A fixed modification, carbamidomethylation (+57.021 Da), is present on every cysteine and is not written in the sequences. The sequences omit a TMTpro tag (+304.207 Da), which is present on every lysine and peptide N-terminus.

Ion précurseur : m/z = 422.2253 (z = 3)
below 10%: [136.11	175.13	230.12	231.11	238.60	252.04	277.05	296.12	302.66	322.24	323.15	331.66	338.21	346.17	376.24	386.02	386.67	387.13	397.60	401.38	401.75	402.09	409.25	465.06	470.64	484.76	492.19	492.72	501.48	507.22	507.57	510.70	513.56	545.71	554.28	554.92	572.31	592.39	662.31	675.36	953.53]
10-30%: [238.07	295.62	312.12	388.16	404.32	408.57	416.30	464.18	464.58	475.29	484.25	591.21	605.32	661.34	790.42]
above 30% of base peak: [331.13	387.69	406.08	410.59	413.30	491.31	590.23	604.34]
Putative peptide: ADIADYHR (very strong)
Chemical formula: C49[13C]7H86N14[15N]2O17; Monoisotopic mass: 1263.6532 Da; Explained intensity: 56%; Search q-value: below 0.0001; Order not fixed by the main ion series: none
Annotation: 491.31: b2, 590.23: y4, 604.34: b3, 387.69: y6^2+, 331.13: y5^2+, 661.34: y5, 238.07: y3^2+, 295.62: y4^2+, 475.29: y3, 416.30: precursor-H2O^3+, 790.42: b5, 591.21: y4 iso1, 312.12: y2, 605.32: b3 iso1, 492.19: b2 iso1, 545.71: b7^2+, 675.36: b4, 175.13: y1, 662.31: y5 iso1, 338.21: b4^2+, 376.24: b1, 386.67: b5-H2O^2+, 136.11: imm Y, 953.53: b6

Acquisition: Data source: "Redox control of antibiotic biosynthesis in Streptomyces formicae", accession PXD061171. Taxon: Streptomyces formicae. Conditions of this sample: material: whole-cell biomass; medium: SFM agar; time: 5 days growth. Digestion of the proteins employed trypsin. The instrument was Orbitrap Eclipse, and the fragmentation method was CID. Expect fragment mass errors of up to 0.5 m/z.